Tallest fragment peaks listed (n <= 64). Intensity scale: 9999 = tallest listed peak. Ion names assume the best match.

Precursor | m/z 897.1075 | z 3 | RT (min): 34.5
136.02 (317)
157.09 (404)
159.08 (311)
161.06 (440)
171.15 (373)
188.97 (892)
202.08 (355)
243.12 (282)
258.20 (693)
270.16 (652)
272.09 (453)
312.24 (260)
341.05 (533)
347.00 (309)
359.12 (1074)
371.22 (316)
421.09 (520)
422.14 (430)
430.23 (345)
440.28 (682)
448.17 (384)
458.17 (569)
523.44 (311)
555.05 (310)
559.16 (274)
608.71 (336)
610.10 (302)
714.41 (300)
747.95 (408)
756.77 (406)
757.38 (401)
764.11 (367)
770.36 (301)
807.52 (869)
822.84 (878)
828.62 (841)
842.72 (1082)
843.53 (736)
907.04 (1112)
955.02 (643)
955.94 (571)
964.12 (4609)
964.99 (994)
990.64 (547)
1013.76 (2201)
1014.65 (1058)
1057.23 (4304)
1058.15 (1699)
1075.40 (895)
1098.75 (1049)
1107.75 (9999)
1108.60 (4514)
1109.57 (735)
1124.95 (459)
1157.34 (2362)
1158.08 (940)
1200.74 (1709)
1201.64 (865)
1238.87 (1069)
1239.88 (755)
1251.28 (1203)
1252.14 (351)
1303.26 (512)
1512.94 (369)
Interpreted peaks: 312.24 = y2, 770.36 = y6, 764.11 = y13²⁺, 807.52 = y14²⁺, 842.72 = y15²⁺, 907.04 = y16²⁺, 964.12 = y17²⁺, 1013.76 = y18²⁺, 1057.23 = y19²⁺, 1107.75 = y20²⁺, 1157.34 = y21²⁺, 1200.74 = y22²⁺, 1251.28 = y23²⁺, 188.97 = b2, 955.02 = y17-H2O²⁺, 1098.75 = y20-H2O²⁺, 828.62 = y23-H2O³⁺, 171.15 = b2-H2O, 272.09 = b3-H2O, 359.12 = b4-H2O, 458.17 = b5-H2O, 161.06 = a2
Best match: TSTSVTSVNQASTSRLEGLQSENHR
Confidence: secure, 99%
Mods: none
Theoretical neutral mass: 2688.3063 Da
Bond coverage: 13 of 24
Protein match: Gamma-aminobutyric acid type B receptor subunit 2 (Gabbr2, Q80T41)
Organism: Mus musculus

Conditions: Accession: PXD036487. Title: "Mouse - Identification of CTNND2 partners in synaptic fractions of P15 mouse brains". Derived from Mus musculus. Recorded for this sample: strain: Swiss; material: brain synaptic membrane fraction; time: postnatal day 15. Proteins were cut into peptides with trypsin. Mass spectrometer: Orbitrap Fusion. Fragmentation method: HCD. Low-resolution MS/MS; allow 0.5 m/z on fragment masses.